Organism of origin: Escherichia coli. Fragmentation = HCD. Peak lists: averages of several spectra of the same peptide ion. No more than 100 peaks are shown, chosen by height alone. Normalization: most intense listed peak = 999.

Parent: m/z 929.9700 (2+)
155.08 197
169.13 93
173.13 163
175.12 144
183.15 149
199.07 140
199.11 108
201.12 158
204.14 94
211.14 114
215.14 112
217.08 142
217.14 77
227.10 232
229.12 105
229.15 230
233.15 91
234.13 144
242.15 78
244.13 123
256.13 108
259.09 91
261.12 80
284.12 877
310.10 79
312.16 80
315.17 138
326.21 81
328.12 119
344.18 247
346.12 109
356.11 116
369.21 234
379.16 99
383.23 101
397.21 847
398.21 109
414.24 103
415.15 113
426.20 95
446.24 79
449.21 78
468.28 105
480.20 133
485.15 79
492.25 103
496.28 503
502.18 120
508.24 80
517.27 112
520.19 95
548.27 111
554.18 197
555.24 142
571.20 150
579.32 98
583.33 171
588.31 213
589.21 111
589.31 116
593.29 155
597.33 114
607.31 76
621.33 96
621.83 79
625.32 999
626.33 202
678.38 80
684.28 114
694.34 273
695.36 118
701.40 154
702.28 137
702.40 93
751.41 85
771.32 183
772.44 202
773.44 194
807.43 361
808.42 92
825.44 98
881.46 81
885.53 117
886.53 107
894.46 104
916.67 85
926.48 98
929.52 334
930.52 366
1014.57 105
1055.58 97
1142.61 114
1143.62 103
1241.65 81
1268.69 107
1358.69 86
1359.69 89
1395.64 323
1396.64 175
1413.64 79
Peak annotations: y1 +R (175.12); y4 +EAA (446.24); y5 +A (517.27); y6 +A (588.31); y7 +L (701.40); y8 +A (772.44); y9 +I (885.53); y10 +E (1014.57); y11 +Q (1142.61); y13 +SE (1358.69); b2 +QL (242.15); y6 13C (589.31); y7 13C (702.40); y8 13C (773.44); y9 13C (886.53); y11 13C (1143.62); y13 13C (1359.69)
Proposed sequence: QLAGMSEQEIALAAEAAR
Confidence in the match: probable
Lower-ranked matches: nothing close
Calculated mass: 1857.9255 Da | Share of listed intensity explained: 13% | Source protein: Dipeptidyl carboxypeptidase (dcp, P24171) | Taxon: Escherichia coli | Order not shown by the fragments: Q1-L2, A3-M5, S6-E7, E15-A17